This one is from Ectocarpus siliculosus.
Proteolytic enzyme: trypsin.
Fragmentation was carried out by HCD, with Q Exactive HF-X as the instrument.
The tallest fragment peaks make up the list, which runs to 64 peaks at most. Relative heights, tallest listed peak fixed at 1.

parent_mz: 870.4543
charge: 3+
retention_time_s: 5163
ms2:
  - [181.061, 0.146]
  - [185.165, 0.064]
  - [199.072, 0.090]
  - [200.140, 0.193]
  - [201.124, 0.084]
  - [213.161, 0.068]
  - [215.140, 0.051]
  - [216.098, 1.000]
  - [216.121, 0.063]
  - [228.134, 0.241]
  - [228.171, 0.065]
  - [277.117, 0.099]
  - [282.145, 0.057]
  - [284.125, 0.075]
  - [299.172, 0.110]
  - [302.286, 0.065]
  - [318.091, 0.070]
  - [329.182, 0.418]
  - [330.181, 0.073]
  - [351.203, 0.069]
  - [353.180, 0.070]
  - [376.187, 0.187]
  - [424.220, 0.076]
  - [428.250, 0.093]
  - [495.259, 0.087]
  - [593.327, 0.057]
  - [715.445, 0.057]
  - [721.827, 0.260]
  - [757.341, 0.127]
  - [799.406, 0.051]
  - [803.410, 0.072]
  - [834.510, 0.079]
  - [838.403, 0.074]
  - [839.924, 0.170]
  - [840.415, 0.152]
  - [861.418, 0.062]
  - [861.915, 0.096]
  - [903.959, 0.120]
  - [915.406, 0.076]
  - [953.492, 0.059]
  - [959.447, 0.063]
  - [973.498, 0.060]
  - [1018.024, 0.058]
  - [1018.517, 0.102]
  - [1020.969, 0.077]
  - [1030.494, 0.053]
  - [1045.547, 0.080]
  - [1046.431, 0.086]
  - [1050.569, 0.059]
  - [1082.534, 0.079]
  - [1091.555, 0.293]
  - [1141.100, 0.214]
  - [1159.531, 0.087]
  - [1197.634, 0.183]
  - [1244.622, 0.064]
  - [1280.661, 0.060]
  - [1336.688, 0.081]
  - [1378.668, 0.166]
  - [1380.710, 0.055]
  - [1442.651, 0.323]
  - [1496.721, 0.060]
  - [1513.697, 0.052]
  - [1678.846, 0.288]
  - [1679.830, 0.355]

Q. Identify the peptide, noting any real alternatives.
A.
1. SQIVFEVKPWDTETDLKELFGK (very high, 99%)

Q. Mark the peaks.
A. 185.165 int. IV-CO; 199.072 b2-NH3; 213.161 int. IV; 216.098 b2; 228.171 int. VK; 277.117 int. FE; 329.182 b3; 351.203 y3; 376.187 int. VFE; 428.250 b4; 593.327 y5; 834.510 y7; 839.924 y14^2+; 903.959 y15^2+; 953.492 y16^2+; 1018.024 y17^2+; 1018.517 y17^2+ isotope; 1050.569 y9; 1082.534 y18-H2O^2+; 1091.555 y18^2+; 1141.100 y19^2+; 1197.634 y20^2+; 1280.661 y11; 1378.668 y12-NH3; 1678.846 y14